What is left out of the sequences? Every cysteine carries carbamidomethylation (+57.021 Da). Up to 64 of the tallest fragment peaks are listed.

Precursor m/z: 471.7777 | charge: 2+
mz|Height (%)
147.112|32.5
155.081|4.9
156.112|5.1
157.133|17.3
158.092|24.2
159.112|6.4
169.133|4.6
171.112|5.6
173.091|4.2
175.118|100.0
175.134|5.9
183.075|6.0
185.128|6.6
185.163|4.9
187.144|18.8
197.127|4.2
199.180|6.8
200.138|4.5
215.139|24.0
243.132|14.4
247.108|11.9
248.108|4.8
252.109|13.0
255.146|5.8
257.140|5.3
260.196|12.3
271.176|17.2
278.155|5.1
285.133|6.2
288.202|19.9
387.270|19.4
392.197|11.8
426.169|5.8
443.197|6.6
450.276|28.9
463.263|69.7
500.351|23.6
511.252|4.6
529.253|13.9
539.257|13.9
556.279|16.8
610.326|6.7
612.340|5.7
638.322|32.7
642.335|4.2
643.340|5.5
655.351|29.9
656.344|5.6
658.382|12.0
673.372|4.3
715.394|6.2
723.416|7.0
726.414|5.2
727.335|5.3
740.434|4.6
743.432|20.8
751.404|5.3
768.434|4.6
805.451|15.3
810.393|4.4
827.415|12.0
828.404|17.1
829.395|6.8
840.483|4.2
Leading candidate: VAVDGNVIR
How sure: 0.50
Interpreted peaks: 158.09: y(1)-NH3, 171.11: b(2), 175.12: y(1), 271.18: y(2)-NH3, 288.20: y(2), 387.27: y(3), 463.26: p-NH3^2, 539.26: b(6)-NH3, 556.28: b(6), 638.32: b(7)-NH3, 655.35: b(7), 656.34: y(6)-NH3, 673.37: y(6), 740.43: a(8), 751.40: b(8)-NH3, 768.43: b(8)

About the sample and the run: The sample is from Homo sapiens. Experimental condition: material: primary meningeal cells; extract: tryptic digest, total proteome. Proteolysis was carried out with trypsin. MS instrument: Q Exactive HF.